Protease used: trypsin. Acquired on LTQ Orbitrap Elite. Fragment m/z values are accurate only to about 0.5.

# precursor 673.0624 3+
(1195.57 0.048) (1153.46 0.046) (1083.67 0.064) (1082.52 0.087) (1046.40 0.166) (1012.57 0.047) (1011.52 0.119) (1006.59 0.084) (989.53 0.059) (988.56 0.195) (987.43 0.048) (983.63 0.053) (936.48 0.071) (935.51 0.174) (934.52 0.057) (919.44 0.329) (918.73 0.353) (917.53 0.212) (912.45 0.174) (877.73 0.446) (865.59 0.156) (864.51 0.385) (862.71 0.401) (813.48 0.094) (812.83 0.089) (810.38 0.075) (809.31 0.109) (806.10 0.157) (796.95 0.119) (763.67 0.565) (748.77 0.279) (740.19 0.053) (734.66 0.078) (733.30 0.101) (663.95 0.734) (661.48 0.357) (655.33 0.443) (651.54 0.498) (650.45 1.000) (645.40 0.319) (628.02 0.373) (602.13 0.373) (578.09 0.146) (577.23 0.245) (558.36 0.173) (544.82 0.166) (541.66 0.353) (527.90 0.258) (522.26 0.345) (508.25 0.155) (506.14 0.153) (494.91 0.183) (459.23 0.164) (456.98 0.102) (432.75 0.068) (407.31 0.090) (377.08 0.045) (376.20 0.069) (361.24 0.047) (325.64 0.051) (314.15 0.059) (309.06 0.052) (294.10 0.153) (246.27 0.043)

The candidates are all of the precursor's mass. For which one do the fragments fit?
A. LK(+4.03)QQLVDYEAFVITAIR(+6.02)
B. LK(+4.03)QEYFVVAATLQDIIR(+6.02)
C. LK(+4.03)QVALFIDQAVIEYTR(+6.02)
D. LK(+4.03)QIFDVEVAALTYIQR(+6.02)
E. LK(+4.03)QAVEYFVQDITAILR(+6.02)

LK(+4.03)QEYFVVAATLQDIIR(+6.02), listed as B.

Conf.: 99%
Fragment ions:
y2 +IR(+6.02) 294.10
y3 +I 407.31
y4 +D 522.26
y5 +Q 650.45
y5++ 325.64
y7 +TL 864.51
y7++ 432.75
y8 +A 935.51
y9 +A 1006.59
b2 +LK(+4.03) 246.27
b7 912.45
b7++ 456.98
b8 +V 1011.52
b8++ 506.14
b9 +A 1082.52
b9++ 541.66
b10++ +A 577.23
b11++ +T 628.02
b14++ +LQD 806.10
b15++ +I 862.71
b16++ +I 919.44
y8-H2O 917.53
y8-H2O++ 459.23
y9-H2O 988.56
y9-H2O++ 494.91
b14-H2O++ 796.95
y10-NH3++ or y10-H2O++ 544.82
b13++ or y13-H2O++ 748.77
b6 or y14-H2O++ 813.48
y5 iso1 651.54
y7 iso1 865.59
y8 iso1 936.48
b8 iso1 1012.57
b9 iso1 1083.67